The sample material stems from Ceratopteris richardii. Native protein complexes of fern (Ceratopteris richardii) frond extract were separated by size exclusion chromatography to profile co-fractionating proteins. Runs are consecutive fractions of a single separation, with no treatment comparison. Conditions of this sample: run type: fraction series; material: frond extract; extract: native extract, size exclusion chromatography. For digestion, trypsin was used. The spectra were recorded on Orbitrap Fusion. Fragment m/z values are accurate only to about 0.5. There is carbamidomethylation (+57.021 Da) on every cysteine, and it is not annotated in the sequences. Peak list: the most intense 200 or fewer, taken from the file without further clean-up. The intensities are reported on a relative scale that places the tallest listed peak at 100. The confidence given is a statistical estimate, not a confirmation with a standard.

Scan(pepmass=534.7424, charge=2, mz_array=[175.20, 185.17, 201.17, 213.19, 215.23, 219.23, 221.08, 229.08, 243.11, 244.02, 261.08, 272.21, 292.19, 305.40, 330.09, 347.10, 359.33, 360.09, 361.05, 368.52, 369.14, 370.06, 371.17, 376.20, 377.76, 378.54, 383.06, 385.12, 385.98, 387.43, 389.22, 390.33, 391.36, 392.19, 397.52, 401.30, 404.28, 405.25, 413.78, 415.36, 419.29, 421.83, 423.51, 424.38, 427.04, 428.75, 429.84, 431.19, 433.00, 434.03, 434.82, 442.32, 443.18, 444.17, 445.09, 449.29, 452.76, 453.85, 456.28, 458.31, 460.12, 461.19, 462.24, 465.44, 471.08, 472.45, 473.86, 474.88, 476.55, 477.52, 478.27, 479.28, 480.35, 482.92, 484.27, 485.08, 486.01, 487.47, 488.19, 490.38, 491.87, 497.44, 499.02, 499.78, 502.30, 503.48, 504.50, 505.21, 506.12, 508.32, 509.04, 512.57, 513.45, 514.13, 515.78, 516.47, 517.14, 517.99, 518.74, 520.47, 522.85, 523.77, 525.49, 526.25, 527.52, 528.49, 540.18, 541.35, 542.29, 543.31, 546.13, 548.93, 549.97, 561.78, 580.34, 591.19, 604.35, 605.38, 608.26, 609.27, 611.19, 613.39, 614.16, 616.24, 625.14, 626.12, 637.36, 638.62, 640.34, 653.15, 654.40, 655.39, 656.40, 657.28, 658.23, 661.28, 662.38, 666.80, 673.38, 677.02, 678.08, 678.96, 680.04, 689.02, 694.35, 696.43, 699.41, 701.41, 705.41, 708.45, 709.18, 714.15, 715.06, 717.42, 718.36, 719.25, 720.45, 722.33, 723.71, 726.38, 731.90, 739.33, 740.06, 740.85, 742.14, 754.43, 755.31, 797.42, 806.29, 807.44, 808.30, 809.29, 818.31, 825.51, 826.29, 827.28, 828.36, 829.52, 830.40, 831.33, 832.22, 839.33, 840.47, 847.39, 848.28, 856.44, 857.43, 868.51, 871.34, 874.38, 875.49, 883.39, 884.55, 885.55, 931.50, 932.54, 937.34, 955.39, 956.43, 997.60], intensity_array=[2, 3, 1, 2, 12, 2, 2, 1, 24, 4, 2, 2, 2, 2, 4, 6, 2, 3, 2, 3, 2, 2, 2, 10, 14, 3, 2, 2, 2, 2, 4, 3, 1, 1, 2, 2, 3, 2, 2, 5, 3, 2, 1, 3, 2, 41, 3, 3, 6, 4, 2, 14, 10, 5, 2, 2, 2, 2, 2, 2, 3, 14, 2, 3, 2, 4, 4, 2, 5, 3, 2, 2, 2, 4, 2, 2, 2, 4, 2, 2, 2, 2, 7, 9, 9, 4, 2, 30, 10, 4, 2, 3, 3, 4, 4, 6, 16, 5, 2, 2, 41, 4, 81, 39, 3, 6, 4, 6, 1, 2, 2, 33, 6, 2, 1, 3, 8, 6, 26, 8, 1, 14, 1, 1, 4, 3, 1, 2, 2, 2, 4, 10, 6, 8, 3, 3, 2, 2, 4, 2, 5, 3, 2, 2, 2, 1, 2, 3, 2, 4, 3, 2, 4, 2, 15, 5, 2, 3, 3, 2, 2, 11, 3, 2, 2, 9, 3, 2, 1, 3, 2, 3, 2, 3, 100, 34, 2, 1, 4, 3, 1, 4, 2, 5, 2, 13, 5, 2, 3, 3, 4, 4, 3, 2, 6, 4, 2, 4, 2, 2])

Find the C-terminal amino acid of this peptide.
Arginine [R].

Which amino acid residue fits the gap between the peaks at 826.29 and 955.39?
The interval measures 129.10 and matches glutamate (E), residue mass 129.04.

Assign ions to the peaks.
347.10 (y3 +GDR); 739.33 (y6 +MFN); 826.29 (y7 +S); 955.39 (y8 +E); 243.11 (b2 +IE); 937.34 (y8-H2O); 215.23 (a2); 461.19 (y4 or b4); 608.26 (y5 or b5); 525.49 (prec-H2O++); 827.28 (y7 iso1); 956.43 (y8 iso1)

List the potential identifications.
IESMFNGDR [very strong]

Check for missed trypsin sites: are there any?
No missed cleavages.

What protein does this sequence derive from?
Glucose-6-phosphate isomerase (KP509_23G051400, A0A8T2RZS7), residues 76 to 84.

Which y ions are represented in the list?
y3, y6, y7 and y8.

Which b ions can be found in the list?
b2.